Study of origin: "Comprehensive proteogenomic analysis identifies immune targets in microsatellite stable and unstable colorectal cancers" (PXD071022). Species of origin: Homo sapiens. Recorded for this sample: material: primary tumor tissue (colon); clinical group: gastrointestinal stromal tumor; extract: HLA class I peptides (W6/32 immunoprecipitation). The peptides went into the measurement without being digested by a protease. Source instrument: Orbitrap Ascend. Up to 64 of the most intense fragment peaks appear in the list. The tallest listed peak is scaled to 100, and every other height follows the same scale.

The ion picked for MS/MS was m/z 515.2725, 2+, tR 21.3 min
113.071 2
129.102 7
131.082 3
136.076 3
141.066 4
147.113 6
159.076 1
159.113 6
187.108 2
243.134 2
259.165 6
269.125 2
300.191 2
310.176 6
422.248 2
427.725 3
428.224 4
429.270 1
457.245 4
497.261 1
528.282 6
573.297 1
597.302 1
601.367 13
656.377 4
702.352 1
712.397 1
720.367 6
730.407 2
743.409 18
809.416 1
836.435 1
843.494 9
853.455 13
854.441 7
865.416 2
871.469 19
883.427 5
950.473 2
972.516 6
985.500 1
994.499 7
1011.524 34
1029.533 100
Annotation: 147.113 (y1), 310.176 (y2), 457.245 (y3), 528.282 (y4), 656.377 (y5), 743.409 (y6), 871.469 (y7), 972.516 (y8), 159.076 (b2), 573.297 (b6), 720.367 (b7), 883.427 (b8), 129.102 (y1-H2O), 853.455 (y7-H2O), 854.441 (y7-NH3), 427.725 (y7-NH3++), 141.066 (b2-H2O), 269.125 (b3-H2O), 702.352 (b7-H2O), 865.416 (b8-H2O), 131.082 (a2), 1029.533 (precursor), 136.076 (immonium Y)
Candidate: GTQSKAFYK - confident
Mods: none; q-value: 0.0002; Species: Homo sapiens; Measured neutral mass: 1028.530 Da; Residues the ladder does not order: none